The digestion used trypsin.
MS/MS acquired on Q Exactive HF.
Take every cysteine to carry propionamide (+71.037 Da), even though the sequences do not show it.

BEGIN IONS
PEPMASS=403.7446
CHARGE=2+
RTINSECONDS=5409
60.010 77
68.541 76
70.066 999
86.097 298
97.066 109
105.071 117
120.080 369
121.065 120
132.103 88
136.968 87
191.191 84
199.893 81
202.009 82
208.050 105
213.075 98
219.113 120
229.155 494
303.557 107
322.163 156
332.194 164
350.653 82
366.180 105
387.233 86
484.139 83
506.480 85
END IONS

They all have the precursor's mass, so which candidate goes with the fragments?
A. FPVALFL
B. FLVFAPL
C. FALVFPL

C, that is, FALVFPL.

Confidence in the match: probable
Ion assignments: {"70.066": "imm P", "229.155": "y2+", "120.080": "imm F", "86.097": "imm L/I", "332.194": "b3+", "219.113": "b2+", "132.103": "y1+"}